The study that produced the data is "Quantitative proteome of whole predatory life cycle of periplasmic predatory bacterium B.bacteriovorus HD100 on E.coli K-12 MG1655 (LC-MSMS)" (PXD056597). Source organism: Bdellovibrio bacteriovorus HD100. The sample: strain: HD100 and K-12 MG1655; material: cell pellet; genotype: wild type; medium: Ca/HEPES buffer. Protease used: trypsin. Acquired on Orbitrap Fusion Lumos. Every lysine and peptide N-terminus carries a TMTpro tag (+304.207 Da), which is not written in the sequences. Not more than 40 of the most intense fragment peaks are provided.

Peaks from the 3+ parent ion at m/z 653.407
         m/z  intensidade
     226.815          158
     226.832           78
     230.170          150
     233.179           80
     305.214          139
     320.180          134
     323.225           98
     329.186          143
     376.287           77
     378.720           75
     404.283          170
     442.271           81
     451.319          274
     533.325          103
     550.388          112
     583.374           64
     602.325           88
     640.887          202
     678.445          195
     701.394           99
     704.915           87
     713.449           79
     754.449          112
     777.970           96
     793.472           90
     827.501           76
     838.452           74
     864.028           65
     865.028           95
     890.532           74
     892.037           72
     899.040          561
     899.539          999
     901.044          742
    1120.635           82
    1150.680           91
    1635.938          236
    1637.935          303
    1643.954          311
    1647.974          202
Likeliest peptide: VESLKDQVK (99%)
Modified residues: only the fixed ones
Matched intensity: 26%
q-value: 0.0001
Peak identities:
305.214  whole tag
376.287  a(1)
404.283  b(1)
451.319  y(1)
533.325  b(2)
550.388  y(2)
583.374  b(5)²⁺
640.887  b(6)²⁺
678.445  y(3)
704.915  b(7)²⁺
713.449  y(7)²⁺
754.449  b(8)²⁺
777.970  y(8)²⁺
793.472  y(4)